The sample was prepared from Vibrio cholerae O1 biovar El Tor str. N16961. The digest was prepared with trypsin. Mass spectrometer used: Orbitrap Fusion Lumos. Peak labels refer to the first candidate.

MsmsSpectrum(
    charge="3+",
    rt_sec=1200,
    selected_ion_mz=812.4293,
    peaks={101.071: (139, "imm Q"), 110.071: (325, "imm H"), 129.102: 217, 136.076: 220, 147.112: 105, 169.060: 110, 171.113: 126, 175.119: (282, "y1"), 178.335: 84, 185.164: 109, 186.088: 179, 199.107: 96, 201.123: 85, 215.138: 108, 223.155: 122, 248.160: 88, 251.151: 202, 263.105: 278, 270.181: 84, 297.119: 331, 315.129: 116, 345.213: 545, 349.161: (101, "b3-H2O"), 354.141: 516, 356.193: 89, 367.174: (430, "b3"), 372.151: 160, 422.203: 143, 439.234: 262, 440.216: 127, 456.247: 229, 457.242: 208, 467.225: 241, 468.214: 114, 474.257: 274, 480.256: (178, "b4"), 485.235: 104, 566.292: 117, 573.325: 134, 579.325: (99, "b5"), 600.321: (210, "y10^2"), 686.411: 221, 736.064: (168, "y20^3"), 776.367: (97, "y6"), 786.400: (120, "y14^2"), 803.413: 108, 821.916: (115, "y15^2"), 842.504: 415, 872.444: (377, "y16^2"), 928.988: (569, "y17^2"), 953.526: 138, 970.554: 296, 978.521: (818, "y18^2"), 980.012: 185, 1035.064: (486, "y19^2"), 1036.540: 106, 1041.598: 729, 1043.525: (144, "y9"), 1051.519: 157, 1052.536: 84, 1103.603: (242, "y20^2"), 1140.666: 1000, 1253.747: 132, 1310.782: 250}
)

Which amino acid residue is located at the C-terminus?
It is arginine (R).

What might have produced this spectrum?
#1 TQHLVITAVGTDRPGIC(+57.02)NEVVR: 0.99
Probable second peptide in the scan: EGQGIVAQGVLVEPTK (2+, m/z 812.95): 147.112 (y1), 248.160 (y2), 315.129 (b3), 345.213 (y3), 372.151 (b4), 474.257 (y4), 485.235 (b5), 573.325 (y5), 686.411 (y6), 842.504 (y8), 970.554 (y9), 1041.598 (y10), 1140.666 (y11), 1253.747 (y12)